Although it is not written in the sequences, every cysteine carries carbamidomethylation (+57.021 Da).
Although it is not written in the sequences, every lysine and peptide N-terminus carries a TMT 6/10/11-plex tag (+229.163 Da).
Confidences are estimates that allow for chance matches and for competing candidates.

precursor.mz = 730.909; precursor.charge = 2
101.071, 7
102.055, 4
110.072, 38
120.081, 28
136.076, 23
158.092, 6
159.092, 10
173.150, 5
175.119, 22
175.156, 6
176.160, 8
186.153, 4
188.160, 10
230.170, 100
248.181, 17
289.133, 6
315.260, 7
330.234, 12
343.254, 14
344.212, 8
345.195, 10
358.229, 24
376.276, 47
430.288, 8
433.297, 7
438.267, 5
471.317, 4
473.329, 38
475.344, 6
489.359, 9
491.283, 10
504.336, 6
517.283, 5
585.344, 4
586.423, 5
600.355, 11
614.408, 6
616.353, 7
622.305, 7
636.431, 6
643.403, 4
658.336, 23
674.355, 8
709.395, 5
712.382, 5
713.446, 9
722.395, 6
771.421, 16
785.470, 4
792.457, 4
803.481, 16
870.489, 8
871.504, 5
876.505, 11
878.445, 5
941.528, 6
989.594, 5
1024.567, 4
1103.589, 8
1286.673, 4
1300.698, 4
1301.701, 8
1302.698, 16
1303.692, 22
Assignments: intact tag at 230.170, b1 at 358.229, b4 at 658.336, y1 at 175.119, y7 at 803.481, b5 at 771.421, a1 at 330.234, b6 at 870.489, y10 at 1103.589, imm(Q) at 101.071, y1-NH3 at 158.092, precursor-NH3++ at 722.395, b7 at 941.528, y2-NH3 at 289.133, b8-H2O at 1024.567, y7-H2O at 785.470
Peptide matches:
1) QANDLVATLMR 99%
PTMs: only the fixed ones
Matched intensity: 35%
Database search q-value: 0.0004
Order not shown by the fragments: A2-D4, T8-M10

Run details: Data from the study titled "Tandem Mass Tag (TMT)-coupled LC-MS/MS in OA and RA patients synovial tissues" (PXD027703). Sample: Homo sapiens. Experimental condition: run type: fraction series; material: synovial tissue; mixed groups: rheumatoid arthritis pools and osteoarthritis pools; extract: high pH reversed-phase peptide fraction. Digestion enzyme: trypsin. Which instrument and fragmentation? Q Exactive and HCD.